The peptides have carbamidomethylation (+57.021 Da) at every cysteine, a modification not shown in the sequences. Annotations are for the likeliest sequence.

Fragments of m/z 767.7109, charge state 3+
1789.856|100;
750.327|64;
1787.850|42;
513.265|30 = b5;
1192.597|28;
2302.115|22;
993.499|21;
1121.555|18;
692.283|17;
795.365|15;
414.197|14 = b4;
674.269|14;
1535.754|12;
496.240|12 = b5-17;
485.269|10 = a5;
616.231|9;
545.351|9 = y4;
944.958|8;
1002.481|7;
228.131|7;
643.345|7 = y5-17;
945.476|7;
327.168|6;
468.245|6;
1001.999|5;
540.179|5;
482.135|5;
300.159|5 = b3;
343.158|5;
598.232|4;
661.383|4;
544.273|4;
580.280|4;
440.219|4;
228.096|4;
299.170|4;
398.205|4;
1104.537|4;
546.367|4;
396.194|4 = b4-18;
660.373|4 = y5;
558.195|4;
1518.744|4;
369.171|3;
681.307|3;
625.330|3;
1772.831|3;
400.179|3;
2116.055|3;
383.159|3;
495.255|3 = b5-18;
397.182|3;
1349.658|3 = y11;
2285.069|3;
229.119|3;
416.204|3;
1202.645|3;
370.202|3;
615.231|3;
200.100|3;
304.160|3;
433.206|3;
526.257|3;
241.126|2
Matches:
1. ADLNVPLNDACEITDDTRIR (90%)
Mods: only the fixed ones | Precursor mass error: +1.8 ppm | Intensity explained: 16% | Order taken from the database: A1-L3, P6-D9, A10-D15, T17-R20

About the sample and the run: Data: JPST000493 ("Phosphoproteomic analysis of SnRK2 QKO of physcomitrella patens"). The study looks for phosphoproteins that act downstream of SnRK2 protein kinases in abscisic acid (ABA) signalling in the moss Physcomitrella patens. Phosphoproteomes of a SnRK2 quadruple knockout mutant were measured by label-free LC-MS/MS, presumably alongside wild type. Phosphopeptide analysis by LC-MS/MS on a TripleTOF 5600; identification with Mascot and label-free quantification with Skyline. Recorded for this sample: organism: Physcomitrella patens. Protease used: trypsin. Spectra were acquired on TripleTOF 5600.